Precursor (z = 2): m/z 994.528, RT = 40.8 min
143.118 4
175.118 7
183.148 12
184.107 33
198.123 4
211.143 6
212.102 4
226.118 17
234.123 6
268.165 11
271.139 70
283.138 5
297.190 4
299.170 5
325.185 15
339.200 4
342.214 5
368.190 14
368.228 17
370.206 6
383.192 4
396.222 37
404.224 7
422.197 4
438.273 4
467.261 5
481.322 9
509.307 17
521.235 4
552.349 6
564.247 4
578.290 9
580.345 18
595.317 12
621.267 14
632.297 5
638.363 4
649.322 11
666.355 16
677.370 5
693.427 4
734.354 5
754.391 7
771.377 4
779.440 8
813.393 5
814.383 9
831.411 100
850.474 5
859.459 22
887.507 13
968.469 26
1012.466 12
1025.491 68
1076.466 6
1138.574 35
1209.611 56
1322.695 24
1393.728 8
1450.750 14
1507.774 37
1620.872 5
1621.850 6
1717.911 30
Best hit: [Carbamidomethyl]-VNPLGGAIALGHPLGC[Carbamidomethyl]TGAR (65%); anything else (35%)
Precursor neutral mass: 1987.041 Da
Ions assigned: 831.411: y8 | 271.139: b2 | 1025.491: y10 | 1209.611: y12 | 396.222: PLGGA internal | 1507.774: y16 | 1138.574: y11 | 184.107: NP-CO internal | 1717.911: y18 | 968.469: y9 | 1322.695: y13 | 859.459: y18(2+) | 509.307: PLGGAI internal | 666.355: b7 | 325.185: NPL internal | 1450.750: y15 | 368.190: b3 | 183.148: PL-CO internal | 595.317: b6 | 268.165: PLG internal | 649.322: b7-NH3 | 814.383: y8-NH3 | 578.290: b6-NH3 | 779.440: b8 | 1393.728: y14 | 404.224: y4 | 175.118: y1 | 754.391: y16(2+) | 211.143: PL internal | 850.474: b9 | 813.393: y8-H2O | 299.170: LGGA internal | 734.354: y7 | 1620.872: y17 | 212.102: NP internal | 638.363: a7

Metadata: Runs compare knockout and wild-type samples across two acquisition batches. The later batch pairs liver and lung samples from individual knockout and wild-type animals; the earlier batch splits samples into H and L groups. Recorded for this sample: genotype: wild type. The digesting enzyme was trypsin. MS/MS fragmentation: HCD.